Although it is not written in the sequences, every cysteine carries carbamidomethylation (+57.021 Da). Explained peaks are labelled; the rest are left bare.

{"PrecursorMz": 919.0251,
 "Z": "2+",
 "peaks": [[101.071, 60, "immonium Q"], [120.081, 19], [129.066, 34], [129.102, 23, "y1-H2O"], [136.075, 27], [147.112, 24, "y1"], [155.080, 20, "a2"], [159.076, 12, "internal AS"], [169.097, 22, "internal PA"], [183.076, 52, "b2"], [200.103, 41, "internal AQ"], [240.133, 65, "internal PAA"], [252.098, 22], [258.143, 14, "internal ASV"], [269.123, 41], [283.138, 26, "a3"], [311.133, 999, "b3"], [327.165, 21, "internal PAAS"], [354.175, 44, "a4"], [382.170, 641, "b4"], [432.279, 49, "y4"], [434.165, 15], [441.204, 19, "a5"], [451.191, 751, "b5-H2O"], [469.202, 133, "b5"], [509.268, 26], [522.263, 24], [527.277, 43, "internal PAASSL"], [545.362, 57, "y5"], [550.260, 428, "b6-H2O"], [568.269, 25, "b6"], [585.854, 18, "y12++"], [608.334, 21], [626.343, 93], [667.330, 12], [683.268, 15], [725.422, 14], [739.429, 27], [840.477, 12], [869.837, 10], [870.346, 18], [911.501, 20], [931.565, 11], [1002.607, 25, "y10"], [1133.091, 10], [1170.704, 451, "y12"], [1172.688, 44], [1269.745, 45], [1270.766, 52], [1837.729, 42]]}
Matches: {"(pyro)-QAQASVVPAASSLVITALK": "99%"}
Modified residues: cyclisation to pyroglutamate on the N-terminus
Monoisotopic mass: 1836.0357 Da
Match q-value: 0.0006
Source protein: L15 (DASC09_050750, A0AAV5QS56)
Neutral mass: 1836.036 Da
Residues the ladder does not order: Q1-A2, P8-A9, A10-V14, T16-L18

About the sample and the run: The sample analysed here came from Saccharomycopsis capsularis. The study asks whether the conserved tRNA-Leu(CAG) gene in Saccharomycopsis yeasts contributes to translation of CUG codons as leucine, particularly in sporulation genes. This dataset holds proteomic peak lists from wild-type S. capsularis grown under sporulation conditions, used to detect the amino acid at CUG codon sites. Experimental condition: strain: Y-17639; genotype: wild type; material: cells; medium: YM agar; time: 24 days; condition: sporulation. Cleaved with trypsin. Measurements were performed with Q Exactive as the instrument. Peaks come from MaxQuant's processed lists, in which most multiply charged fragments are given as 1+.